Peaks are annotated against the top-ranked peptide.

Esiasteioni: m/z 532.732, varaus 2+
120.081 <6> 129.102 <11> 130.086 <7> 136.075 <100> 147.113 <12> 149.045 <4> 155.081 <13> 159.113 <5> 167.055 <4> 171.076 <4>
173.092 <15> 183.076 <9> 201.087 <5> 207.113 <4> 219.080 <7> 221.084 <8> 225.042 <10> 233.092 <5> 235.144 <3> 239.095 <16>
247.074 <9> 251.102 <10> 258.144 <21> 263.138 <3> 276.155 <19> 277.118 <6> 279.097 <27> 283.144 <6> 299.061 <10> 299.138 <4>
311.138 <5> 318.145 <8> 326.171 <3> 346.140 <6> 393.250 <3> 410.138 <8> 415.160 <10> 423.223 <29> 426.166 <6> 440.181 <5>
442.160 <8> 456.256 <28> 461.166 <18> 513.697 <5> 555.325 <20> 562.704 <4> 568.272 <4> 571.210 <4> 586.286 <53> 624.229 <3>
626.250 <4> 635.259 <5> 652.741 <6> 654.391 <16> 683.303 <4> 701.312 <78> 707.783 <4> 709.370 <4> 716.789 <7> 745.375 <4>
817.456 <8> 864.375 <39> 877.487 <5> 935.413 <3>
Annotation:
y1 147.113
y2 276.155
y3 423.223
y4 586.286
y5 701.312
y6 864.375
y7 935.413
b2 201.087
y1-H2O 129.102
y1-NH3 130.086
y2-H2O 258.144
y4-H2O 568.272
y5-H2O 683.303
b2-H2O 183.076
b3-H2O 346.140
b4-H2O 461.166
b5-H2O 624.229
a2 173.092
internal-YD-CO 251.102
internal-FE 277.118
internal-YD 279.097
internal-YF-CO 283.144
internal-YF 311.138
internal-DYF 426.166
internal-YFE 440.181
internal-YDY 442.160
immonium F 120.081
immonium Y 136.075
Rank 1: EAYDYFEK (confidence 99%)
Modified residues: none | Elemental formula: C50H65N9O17 | Calculated monoisotopic mass: 1063.4498 Da | Intensity explained: 66% | Protein's organism: Staphylococcus aureus

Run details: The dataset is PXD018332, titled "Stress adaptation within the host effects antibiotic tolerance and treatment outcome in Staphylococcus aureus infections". The sample was taken from Staphylococcus aureus. Sample conditions: extract: insoluble protein fraction, trypsin digest. Protein cleavage by trypsin. Data were collected on Q Exactive.